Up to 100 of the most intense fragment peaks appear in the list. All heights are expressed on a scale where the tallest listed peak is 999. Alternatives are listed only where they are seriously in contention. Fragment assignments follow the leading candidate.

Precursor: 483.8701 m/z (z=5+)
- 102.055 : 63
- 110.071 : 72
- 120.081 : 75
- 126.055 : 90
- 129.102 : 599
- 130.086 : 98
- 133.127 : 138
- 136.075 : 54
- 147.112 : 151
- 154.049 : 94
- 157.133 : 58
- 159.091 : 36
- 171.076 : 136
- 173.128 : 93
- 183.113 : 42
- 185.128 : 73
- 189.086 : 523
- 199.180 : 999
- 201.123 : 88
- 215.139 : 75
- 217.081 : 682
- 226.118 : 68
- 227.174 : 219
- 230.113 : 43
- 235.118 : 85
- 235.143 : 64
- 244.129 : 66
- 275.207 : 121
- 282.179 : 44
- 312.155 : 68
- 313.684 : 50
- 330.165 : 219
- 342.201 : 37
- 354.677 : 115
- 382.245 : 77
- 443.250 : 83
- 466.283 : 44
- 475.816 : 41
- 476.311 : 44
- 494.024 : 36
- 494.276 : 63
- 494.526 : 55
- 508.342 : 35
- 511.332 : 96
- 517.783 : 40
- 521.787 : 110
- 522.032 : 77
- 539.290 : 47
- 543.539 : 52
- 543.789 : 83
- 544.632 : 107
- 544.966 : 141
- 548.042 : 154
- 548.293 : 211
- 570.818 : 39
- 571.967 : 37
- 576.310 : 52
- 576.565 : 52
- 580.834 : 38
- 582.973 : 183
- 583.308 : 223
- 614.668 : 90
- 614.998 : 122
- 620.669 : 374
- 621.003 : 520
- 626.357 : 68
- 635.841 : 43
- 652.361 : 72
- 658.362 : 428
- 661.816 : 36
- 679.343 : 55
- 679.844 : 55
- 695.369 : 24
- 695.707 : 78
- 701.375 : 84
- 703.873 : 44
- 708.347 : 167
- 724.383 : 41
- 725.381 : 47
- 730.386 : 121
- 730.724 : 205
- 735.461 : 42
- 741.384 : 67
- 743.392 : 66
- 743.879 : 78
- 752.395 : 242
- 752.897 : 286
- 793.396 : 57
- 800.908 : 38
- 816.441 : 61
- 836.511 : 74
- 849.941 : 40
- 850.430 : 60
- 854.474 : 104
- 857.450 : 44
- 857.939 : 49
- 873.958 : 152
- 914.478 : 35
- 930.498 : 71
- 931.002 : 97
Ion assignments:
  199.18 a2
  129.10 y1-H2O
  621.00 y16(3+) iso1
  658.36 y17(3+)
  620.67 y16(3+)
  752.90 y13(2+) iso1
  752.40 y13(2+)
  583.31 y15(3+) iso1
  227.17 b2
  330.17 internal-ISE
  730.72 y19(3+) iso1
  582.97 y15(3+)
  873.96 y15(2+)
  147.11 y1
  544.97 y14(3+) iso1
  730.39 y19(3+)
  275.21 y2
  544.63 y14(3+)
  854.47 y7
  130.09 y1-NH3
  931.00 y16(2+) iso1
  511.33 y4
  701.38 y18(3+)
  443.25 b4
  743.88 y13-NH3(2+)
  110.07 imm(H)
  930.50 y16(2+)
  626.36 y5
  312.16 internal-ISE-H2O
  741.38 y6
  743.39 y13-H2O(2+)
  102.06 imm(E)
  816.44 y14(2+)
  313.68 y5(2+)
  703.87 y12(2+)
  570.82 y10(2+)
  342.20 internal-ILD
Proposed sequence: LISEILDKPHEASKLDDHVKK
Estimated probability: 0.99
Alternative assignments: -
Modifications: none | Chemical formula: C107H179N29O34 | Calculated mass: 2414.3169 Da | Precursor mass error: -1.2 ppm | Matched intensity: 55% | Cleavages seen: 15 of 20 | Protein's organism: Homo sapiens | Neutral mass: 2414.314 Da | Stretches of unproven order: H10-E11, A12-K14, H18-V19

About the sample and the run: The material is from Homo sapiens. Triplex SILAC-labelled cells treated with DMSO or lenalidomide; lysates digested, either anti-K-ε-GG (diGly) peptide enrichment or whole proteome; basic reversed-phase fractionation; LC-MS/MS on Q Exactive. Sample conditions: extract: whole proteome; method: triplex SILAC (light/medium/heavy), basic reversed-phase fractionation, Q Exactive; silac mix: light lenalidomide 1 uM, medium lenalidomide 10 uM, heavy DMSO; fraction: 11. Proteolytic enzyme: trypsin. Fragmentation used: HCD.